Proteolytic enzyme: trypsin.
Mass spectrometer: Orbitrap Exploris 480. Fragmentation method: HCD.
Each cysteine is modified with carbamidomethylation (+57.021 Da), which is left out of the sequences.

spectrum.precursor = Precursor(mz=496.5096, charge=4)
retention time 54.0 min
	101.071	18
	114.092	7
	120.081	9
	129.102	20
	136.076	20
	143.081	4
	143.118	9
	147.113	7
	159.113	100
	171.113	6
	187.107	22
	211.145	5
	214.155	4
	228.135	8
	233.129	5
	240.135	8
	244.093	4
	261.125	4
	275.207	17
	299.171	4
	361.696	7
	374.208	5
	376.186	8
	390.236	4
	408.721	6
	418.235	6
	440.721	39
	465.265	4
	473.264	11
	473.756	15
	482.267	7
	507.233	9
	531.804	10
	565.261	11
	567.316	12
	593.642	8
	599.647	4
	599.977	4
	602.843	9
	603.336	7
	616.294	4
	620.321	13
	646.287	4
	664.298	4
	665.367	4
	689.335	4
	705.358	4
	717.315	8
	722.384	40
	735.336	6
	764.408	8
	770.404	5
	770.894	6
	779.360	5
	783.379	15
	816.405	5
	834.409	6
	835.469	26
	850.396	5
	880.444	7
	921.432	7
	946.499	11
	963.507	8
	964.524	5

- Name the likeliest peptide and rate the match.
  * SVEKDGYAAVQLGFQDKK	99%

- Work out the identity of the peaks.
  101.071 = imm. Q, 120.081 = imm. F, 129.102 = y1-H2O+, 136.076 = imm. Y, 143.081 = internal-AA, 143.118 = internal-AV-CO, 147.113 = y1+, 159.113 = a2+, 171.113 = internal-AV, 187.107 = b2+, 228.135 = internal-VQ, 244.093 = internal-QD, 275.207 = y2+, 299.171 = internal-AVQ, 361.696 = y6++, 390.236 = y3+, 418.235 = y7++, 473.264 = y8-H2O++, 473.756 = y8-NH3++, 482.267 = y8++, 531.804 = y9++, 567.316 = y10++, 599.647 = y16+++, 599.977 = y16+++ M+1, 602.843 = y11++, 616.294 = b6+, 665.367 = y5+, 705.358 = y6-NH3+, 722.384 = y6+, 770.404 = y14++, 779.360 = b7+, 835.469 = y7+, 850.396 = b8+, 921.432 = b9+, 946.499 = y8-NH3+
Likely interfering peptide: LPYLANM[Oxidation]R [z=2] - 211.145 = b2+, 374.208 = b3+, 507.233 = y4+, 620.321 = y5+, 783.379 = y6+